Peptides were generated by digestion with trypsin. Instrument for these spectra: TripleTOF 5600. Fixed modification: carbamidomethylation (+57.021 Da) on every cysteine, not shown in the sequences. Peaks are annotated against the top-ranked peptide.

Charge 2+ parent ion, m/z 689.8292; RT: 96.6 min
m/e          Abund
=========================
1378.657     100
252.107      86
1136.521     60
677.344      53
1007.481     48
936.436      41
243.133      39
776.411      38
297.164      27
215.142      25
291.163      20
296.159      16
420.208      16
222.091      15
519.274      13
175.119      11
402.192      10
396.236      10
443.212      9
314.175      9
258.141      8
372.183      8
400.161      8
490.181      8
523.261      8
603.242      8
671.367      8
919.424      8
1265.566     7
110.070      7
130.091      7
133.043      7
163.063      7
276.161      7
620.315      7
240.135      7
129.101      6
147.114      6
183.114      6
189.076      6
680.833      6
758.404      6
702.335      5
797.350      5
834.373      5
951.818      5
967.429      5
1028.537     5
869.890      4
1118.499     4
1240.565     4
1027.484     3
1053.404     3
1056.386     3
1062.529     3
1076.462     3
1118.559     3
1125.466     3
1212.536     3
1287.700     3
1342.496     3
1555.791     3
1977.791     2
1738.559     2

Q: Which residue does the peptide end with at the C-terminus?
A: The residue is lysine (K).

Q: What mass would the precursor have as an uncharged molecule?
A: That works out to 1377.644 Da: (m/z − 1.00728) × 2.

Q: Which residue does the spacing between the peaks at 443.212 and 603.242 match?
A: The gap comes to 160.030. The residue that fits is cysteine (C) with carbamidomethylation, residue mass 160.031.

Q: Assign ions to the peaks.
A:
  147.114 y1
  291.163 y3
  420.208 y4
  519.274 y5
  620.315 y6
  677.344 y7
  776.411 y8
  936.436 y9
  1007.481 y10
  1136.521 y11
  1265.566 y12
  243.133 b2
  443.212 b4
  603.242 b5
  129.101 y1-H2O
  402.192 y4-H2O
  758.404 y8-H2O
  919.424 y9-NH3
  1118.499 y11-H2O
  215.142 a2
  133.043 C(cam) immonium

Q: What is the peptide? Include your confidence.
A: LEEACVGTVESGK, probability 0.99

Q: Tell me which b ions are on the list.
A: b2, b4 and b5.

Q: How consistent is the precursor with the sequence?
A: Error -0.5 ppm vs. calculated m/z 689.8296.

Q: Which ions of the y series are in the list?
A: y1, y3, y4, y5, y6, y7, y8, y9, y10, y11 and y12.